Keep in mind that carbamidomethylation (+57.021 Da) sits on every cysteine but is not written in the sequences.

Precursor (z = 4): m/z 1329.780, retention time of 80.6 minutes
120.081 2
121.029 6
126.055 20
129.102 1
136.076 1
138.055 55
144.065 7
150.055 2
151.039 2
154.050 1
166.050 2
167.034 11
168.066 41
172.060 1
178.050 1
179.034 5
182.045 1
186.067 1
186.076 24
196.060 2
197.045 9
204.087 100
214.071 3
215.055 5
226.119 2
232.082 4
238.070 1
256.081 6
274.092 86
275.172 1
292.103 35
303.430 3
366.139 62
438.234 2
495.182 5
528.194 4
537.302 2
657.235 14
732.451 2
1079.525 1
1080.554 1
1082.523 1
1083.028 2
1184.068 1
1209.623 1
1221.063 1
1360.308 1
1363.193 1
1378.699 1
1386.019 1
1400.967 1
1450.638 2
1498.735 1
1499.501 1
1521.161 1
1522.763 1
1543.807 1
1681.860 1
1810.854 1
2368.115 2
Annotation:
- immonium F, 120.081
- y1-H2O, 129.102
- immonium Y, 136.076
- ox HexNAc fragment, 138.055
- ox HexNAc fragment, 144.065
- ox HexNAc-2H2O, 168.066
- ox HexNAc-H2O, 186.076
- ox HexNAc, 204.087
- ox NeuAc-H2O, 274.092
- y3, 275.172
- ox NeuAc, 292.103
- ox HexHexNAc, 366.139
- y4, 438.234
- ox Hex2HexNAc, 528.194
- y5, 537.302
- ox HexHexNAcNeuAc, 657.235
- y10, 1080.554
- Y0++, 1082.523
- Y0++ 13C, 1083.028
- Y1++, 1184.068
Candidate: SITFNETYQDISEVVYGAK plus an N-glycan near 3152 Da; its composition is open (confidence 0.90)
Neutral mass: 5315.091 Da

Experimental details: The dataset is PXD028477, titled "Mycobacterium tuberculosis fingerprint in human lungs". Organisms in this study: Homo sapiens and Mycobacterium tuberculosis H37Rv. The sample: material: exhaled breath condensate; extract: total protein, trypsin digest. The digestion used trypsin. Mass spectrometer used: Q Exactive HF-X.